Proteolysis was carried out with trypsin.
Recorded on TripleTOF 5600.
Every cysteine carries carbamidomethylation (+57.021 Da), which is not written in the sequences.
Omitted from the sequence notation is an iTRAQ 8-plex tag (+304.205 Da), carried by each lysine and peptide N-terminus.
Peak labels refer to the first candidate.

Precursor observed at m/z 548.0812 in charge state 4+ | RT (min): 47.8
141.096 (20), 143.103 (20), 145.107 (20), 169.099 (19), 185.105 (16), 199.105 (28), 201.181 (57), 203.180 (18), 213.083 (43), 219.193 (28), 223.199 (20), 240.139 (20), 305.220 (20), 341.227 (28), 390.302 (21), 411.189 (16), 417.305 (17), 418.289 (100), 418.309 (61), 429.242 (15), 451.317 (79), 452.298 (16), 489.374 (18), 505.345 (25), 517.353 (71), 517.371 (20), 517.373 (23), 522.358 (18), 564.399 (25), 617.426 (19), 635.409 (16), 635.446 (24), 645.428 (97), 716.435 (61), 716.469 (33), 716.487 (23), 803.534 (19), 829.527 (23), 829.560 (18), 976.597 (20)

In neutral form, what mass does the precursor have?
(m/z − 1.00728) × 4 = 2188.296 Da.

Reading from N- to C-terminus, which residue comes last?
K (lysine).

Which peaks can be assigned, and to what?
390.302,a1
411.189,internal PTPD
418.289,b1
451.317,y1
489.374,a2
517.371,b2
564.399,y2
617.426,a3
635.446,y3
645.428,b3
716.469,b4
803.534,y5
829.560,b5
976.597,b6

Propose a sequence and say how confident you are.
LVQAIFPTPDPAALK, probability 99%

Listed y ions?
y1, y2, y3 and y5.

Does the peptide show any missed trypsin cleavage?
No.

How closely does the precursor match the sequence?
We calculate m/z 548.0843, so the error is -5.7 ppm.